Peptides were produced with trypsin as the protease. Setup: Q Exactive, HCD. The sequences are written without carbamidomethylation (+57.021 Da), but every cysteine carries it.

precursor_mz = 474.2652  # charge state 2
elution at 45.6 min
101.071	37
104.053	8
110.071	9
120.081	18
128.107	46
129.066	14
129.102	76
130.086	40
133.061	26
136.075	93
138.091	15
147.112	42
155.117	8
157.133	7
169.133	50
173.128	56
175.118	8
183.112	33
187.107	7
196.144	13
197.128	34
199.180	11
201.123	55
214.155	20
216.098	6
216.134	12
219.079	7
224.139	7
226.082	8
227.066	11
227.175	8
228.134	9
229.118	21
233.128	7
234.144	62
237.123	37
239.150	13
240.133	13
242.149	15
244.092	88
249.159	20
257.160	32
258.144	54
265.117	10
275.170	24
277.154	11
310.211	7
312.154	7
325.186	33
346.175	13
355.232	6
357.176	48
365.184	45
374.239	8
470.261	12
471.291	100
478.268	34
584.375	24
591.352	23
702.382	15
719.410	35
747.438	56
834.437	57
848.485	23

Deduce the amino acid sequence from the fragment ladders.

The precursor is at m/z 474.2652, its charge is 2+, and its neutral mass is 946.516 Da.

y series | from C-terminus | start H2O + H+ (19.018):
y1 147.112: +128.094 = K
y2 234.144: +87.032 = S
y3 365.184: +131.040 = M
y4 478.268: +113.084 = L/I
y5 591.352: +113.084 = L/I
y6 719.410: +128.058 = Q
y7 834.437: +115.027 = D
What remains between the final y ion and the whole peptide (MH+)? 113.09 = L/I

From a start of one proton (1.007), the b ions read from the N-terminal end:
b2 229.118: +228.111 = maybe D + L/I, or E + V, or M + P; order not shown
b3 357.176: +128.058 = Q
b4 470.261: +113.085 = L/I

The matched peptide reads IDQIIMSK and has a calculated mass of 946.516 Da. Caveat: nothing in these steps tells L from I.

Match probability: 99%
Labelled peaks:
Imm-Q: 101.071
Imm-M: 104.053
y1-H2O: 129.102
y1-NH3: 130.086
y1: 147.112
a2: 201.123
y2-H2O: 216.134
b2: 229.118
y2: 234.144
internal QII: 355.232
b3: 357.176
y3: 365.184
b4: 470.261
y4: 478.268
y5: 591.352
y6-NH3: 702.382
y6: 719.410
y7: 834.437
Probably co-isolated: VTYLPVQK (2+, m/z 474.28): y2 275.170, y3 374.239, y4 471.291, y5 584.375, y6 747.438, y7 848.485